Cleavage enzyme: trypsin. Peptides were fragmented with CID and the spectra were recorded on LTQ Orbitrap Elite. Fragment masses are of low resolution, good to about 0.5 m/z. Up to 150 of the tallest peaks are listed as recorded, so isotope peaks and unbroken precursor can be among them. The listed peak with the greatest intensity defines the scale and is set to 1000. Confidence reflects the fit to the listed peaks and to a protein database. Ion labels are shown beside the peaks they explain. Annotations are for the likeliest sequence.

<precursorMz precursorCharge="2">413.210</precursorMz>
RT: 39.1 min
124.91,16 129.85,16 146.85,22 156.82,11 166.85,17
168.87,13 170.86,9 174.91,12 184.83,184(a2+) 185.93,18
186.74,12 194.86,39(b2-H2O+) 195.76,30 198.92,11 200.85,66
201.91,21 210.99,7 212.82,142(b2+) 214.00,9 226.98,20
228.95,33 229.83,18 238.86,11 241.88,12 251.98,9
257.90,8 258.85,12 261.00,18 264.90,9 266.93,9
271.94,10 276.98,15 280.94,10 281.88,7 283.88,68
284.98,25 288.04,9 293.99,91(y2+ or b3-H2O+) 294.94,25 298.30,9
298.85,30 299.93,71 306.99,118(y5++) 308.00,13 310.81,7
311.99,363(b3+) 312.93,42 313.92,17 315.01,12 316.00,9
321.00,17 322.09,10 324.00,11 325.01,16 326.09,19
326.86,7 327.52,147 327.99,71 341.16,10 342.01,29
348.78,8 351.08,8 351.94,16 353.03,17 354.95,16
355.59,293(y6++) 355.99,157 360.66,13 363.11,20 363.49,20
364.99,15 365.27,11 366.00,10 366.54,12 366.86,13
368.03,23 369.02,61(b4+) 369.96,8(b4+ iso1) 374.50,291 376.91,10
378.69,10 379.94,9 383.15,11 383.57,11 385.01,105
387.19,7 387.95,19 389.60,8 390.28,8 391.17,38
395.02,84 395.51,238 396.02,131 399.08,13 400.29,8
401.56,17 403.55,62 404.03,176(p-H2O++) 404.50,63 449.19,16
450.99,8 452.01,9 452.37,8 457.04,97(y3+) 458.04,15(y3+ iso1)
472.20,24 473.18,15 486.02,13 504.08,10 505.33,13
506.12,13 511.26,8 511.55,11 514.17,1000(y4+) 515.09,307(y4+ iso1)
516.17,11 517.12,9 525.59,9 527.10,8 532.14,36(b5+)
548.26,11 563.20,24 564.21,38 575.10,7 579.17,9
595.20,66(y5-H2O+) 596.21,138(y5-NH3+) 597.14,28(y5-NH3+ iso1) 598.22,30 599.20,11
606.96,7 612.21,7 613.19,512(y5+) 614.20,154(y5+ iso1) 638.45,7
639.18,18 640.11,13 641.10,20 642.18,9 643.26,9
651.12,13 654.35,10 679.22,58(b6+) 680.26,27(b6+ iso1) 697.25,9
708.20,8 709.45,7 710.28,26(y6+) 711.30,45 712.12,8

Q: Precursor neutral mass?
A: 824.405 Da [(m/z − 1.00728) × 2].

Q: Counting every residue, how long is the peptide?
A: It contains 7 residues.

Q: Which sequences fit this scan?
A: DPVGYFK [secure]

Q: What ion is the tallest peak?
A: The peak at m/z 514.17 is y4+: the last 4 residues (GYFK), charge 1+.

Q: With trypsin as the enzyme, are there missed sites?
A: No, none.